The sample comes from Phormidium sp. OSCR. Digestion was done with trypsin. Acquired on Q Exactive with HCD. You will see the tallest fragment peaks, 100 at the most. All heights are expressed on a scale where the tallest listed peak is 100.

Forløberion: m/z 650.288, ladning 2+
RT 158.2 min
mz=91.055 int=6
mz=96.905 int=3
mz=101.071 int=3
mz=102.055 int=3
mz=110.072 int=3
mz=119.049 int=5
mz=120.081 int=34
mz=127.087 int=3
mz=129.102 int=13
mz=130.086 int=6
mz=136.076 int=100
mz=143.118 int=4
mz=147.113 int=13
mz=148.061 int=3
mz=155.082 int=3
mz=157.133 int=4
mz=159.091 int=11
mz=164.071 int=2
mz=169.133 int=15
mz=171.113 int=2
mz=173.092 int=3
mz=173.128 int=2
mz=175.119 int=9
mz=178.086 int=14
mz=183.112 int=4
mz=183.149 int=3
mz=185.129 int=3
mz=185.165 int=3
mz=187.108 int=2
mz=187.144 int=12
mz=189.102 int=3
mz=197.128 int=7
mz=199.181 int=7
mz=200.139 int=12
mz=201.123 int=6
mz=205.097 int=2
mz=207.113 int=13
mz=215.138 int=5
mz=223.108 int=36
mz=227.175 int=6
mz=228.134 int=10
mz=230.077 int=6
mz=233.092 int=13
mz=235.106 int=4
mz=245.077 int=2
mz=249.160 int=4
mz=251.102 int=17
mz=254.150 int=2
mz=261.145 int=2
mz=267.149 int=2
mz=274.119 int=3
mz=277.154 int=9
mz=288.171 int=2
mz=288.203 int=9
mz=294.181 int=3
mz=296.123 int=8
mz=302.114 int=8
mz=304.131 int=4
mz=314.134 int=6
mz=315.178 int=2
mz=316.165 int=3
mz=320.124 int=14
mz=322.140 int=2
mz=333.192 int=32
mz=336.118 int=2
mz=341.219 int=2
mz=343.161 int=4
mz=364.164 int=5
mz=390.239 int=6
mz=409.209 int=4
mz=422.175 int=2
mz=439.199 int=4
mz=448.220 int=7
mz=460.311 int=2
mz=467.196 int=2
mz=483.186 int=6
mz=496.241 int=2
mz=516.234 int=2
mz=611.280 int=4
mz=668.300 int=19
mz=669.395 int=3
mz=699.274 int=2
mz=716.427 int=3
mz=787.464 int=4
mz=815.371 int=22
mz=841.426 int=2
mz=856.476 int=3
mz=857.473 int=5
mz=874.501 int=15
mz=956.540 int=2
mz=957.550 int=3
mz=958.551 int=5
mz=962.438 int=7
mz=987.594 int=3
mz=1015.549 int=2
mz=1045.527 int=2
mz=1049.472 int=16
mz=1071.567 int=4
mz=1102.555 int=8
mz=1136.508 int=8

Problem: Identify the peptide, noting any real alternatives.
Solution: YSSFFGYDWK [99%]

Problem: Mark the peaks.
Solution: 147.11 is y1, 333.19 is y2, 448.22 is y3, 611.28 is y4, 668.30 is y5, 815.37 is y6, 962.44 is y7, 1049.47 is y8, 1136.51 is y9, 251.10 is b2, 129.10 is y1-H2O, 130.09 is y1-NH3, 316.17 is y2-NH3, 516.23 is y8-H2O++, 233.09 is b2-H2O, 320.12 is b3-H2O, 467.20 is b4-H2O, 223.11 is a2, 205.10 is internal FG, 207.11 is internal SF-CO, 235.11 is internal SF, 274.12 is internal DW-CO, 302.11 is internal DW, 304.13 is internal SSF-H2O, 322.14 is internal SSF, 336.12 is internal GYD, 439.20 is internal SFFG, 483.19 is internal FGYD, 120.08 is imm(F), 136.08 is imm(Y), 159.09 is imm(W)

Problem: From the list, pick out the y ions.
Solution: y1, y2, y3, y4, y5, y6, y7, y8 and y9.

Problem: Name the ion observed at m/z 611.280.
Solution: Identity of m/z 611.280: y4 - the last 4 residues (YDWK), charge 1+.